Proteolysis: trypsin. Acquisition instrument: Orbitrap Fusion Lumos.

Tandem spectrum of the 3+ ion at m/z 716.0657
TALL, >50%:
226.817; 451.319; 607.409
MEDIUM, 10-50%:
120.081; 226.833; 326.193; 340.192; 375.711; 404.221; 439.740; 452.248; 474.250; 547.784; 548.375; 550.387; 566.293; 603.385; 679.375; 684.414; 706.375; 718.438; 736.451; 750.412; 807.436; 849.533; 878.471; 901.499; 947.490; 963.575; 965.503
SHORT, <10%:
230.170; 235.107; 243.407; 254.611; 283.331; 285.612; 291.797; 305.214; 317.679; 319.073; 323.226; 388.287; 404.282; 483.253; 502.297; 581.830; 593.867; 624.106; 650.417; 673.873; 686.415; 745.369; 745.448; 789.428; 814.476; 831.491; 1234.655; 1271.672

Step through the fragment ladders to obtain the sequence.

Precursor at m/z 716.0657 and 3+, hence neutral mass 2145.175 Da.

In the y series, reading runs from the C-terminus and begins at water plus a proton (19.018):
y1 451.319: +432.301 = K(+304.21)
y2 550.387: +99.068 = V
y3 607.409: +57.022 = G
y4 736.451: +129.042 = E
y5 849.533: +113.082 = L/I
y6 963.575: +114.042 = N
End of the y ladder to MH+: 1182.61 = an open gap

b-ion ladder, read starting at the N-terminus, from a single proton (1.007):
b1 452.248: +451.241 = M(+15.99) with the terminal +304.21
b2 566.293: +114.045 = N
b3 679.375: +113.082 = L/I
b4 750.412: +71.037 = A
b5 807.436: +57.024 = G
b6 878.471: +71.035 = A
b7 965.503: +87.032 = S

The complement of y 963.575 lies 218.11 from b 965.503: a gap consistent with A + F

So far the sequence reads [TMTpro]-M[Oxidation]NLAGAS<gap 218.11>NLEGVK[TMTpro], with masses in place of the unread parts. Each L may be isoleucine.

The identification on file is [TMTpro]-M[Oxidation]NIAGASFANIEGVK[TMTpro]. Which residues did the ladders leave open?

FA weighs 218.106, for the gap of 218.11.
The peptide's calculated mass is 2145.175 Da.

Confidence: almost certain
Marked peaks: imm(F) at 120.08; int SF at 235.11; intact tag at 305.21; y1 at 451.32; b1 at 452.25; b2-CH4SO at 502.30; y2 at 550.39; b2 at 566.29; y3 at 607.41; b3 at 679.38; b4-CH4SO at 686.42; y4-H2O at 718.44; y4 at 736.45; b4 at 750.41; b5-H2O at 789.43; b5 at 807.44; b6-CH4SO at 814.48; y5 at 849.53; b6 at 878.47; b7-CH4SO at 901.50; b7-H2O at 947.49; y6 at 963.58; b7 at 965.50